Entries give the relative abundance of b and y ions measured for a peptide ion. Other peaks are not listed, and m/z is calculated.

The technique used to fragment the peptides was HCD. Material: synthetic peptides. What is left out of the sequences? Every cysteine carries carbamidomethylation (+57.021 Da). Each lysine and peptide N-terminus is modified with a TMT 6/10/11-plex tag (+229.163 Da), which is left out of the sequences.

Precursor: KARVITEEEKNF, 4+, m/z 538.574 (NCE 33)
166.086/17 y1; 272.194/1 b3+++
280.129/12 y2; 342.911/1 b5+++
376.594/3 b6+++; 407.787/2 b3++
419.608/21 b7+++; 462.622/32 b8+++
505.636/34 b9+++; 513.863/2 b5++
564.387/3 b6++; 624.722/100 b10+++
628.908/16 b7++; 637.387/22 y3
662.737/61 b11+++; 693.429/19 b8++
757.951/11 b9++; 766.430/11 y4
895.472/4 y5

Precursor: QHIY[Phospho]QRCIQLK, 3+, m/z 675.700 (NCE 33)
304.690/5 b3++; 309.213/2 y3++
358.229/100 b1; 376.276/68 y1
426.204/12 b4++; 445.770/2 y5++
489.360/39 y2; 490.234/7 b5++
495.288/45 b2; 523.821/17 y6++
568.284/42 b6++; 587.850/14 y7++
608.372/22 b3; 617.418/50 y3
648.299/16 b7++; 704.842/16 b8++
709.365/37 y8++; 730.502/18 y4
765.907/34 y9++; 768.871/15 b9++
825.413/12 b10++; 834.436/76 y10++
851.401/5 b4; 979.460/3 b5

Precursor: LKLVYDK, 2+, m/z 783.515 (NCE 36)
343.254/14 b1; 376.276/100 y1
456.836/5 b4++; 491.303/9 y2
595.881/15 b6++; 612.392/8 y6++
654.366/22 y3; 700.512/27 b2
753.434/16 y4; 813.596/24 b3
866.518/12 y5; 912.665/26 b4
1075.728/9 b5; 1190.755/74 b6
1223.776/14 y6

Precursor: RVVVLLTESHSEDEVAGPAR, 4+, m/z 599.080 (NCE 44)
172.108/4 y3++; 175.119/74 y1
193.639/22 b1++; 243.174/9 b2++
246.156/5 y2; 292.708/22 b3++
342.242/41 b4++; 343.209/15 y3
386.271/14 b1; 398.784/100 b5++
400.230/57 y4; 455.326/82 b6++
471.267/88 y5; 484.291/6 b11+++
485.340/5 b2; 505.850/59 b7++
527.305/3 b12+++; 565.647/17 b13+++
570.371/98 b8++; 584.408/14 b3
608.662/5 b14+++; 613.887/58 b9++
683.477/43 b4; 699.378/60 y7
796.561/58 b5; 814.405/39 y8
847.967/4 b13++; 909.645/31 b6
943.448/27 y9; 1010.692/10 b7
1030.480/57 y10; 1139.735/14 b8
1226.767/10 b9